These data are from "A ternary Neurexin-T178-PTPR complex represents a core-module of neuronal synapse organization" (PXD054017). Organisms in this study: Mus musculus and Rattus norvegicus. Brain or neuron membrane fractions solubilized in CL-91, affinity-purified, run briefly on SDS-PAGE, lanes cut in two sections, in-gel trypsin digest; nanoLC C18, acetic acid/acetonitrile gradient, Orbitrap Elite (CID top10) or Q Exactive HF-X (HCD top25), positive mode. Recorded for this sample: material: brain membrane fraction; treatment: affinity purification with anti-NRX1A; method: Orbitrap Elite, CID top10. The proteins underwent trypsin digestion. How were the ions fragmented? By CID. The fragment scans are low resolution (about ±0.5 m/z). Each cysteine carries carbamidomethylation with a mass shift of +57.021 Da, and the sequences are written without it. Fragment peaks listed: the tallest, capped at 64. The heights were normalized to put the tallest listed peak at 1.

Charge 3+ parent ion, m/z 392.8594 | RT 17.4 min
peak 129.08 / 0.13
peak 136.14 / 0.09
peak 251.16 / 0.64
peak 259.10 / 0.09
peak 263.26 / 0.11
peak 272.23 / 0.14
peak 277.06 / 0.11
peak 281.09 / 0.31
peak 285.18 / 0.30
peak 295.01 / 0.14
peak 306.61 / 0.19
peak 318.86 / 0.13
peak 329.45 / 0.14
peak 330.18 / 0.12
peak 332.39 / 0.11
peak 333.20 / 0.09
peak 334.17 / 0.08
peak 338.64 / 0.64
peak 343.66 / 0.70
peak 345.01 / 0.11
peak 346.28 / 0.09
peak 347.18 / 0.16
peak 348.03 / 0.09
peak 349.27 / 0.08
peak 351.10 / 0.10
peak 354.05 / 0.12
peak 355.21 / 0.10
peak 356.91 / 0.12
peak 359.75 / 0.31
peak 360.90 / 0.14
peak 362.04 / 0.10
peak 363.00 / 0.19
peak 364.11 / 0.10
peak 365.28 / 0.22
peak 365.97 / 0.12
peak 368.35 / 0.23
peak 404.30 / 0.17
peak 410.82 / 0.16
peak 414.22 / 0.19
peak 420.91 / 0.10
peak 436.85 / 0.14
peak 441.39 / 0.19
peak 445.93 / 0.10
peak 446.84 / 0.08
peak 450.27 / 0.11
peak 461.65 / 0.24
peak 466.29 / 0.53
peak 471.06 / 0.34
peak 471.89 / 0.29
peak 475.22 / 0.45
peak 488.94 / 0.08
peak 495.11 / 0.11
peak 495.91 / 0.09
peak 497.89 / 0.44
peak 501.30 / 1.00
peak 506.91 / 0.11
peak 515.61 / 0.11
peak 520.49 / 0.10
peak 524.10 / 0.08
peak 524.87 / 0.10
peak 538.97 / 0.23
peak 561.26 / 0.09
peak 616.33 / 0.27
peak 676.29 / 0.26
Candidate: RQEM(+15.99)DPGLSK (near certain, 99%)
Molecular formula: C47H81N15O18S | Theoretical neutral mass: 1175.5605 Da | Protein match: Sorbin and SH3 domain-containing protein 2 (Sorbs2, Q3UTJ2) | Species: Mus musculus | Neutral mass: 1175.556 Da | Order not fixed by the main ion series: R1-Q2, L8-K10
Fragment assignments: 129.08: a_1 or y_1-H2O; 251.16: y_5++; 281.09: b_4++; 285.18: b_2; 338.64: b_5++; 347.18: y_3; 404.30: y_4; 414.22: b_3; 501.30: y_5; 561.26: b_4; 616.33: y_6; 676.29: b_5